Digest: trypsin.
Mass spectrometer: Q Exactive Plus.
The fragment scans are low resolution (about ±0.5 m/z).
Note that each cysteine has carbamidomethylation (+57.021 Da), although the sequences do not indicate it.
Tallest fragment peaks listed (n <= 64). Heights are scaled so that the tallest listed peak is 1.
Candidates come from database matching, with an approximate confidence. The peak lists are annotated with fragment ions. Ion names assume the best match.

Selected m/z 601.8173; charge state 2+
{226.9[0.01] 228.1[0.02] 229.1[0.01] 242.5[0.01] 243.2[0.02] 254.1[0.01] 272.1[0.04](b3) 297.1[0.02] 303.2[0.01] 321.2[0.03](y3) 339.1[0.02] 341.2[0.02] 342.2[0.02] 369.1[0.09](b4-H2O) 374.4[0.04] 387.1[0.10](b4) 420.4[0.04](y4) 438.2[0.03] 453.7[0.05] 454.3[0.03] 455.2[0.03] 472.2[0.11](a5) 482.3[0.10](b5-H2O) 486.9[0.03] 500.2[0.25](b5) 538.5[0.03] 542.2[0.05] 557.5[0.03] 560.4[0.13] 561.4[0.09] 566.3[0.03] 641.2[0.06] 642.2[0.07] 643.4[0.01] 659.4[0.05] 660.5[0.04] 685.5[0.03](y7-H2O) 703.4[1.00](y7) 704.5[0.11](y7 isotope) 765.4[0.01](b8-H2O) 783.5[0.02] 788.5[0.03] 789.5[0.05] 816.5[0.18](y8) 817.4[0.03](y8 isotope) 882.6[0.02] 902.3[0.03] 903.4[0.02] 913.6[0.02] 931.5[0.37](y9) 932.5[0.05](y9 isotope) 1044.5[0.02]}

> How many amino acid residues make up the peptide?
It contains 12 residues.

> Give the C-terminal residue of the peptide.
Lysine [K].

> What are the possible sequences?
TGIDLPGEVSSK
Reliability: very high
Other contenders: none in contention

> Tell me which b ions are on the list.
b3, b4 and b5.

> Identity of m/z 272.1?
m/z 272.1 is due to b3, that is, the first 3 residues (TGI), charge 1+.

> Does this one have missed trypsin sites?
None.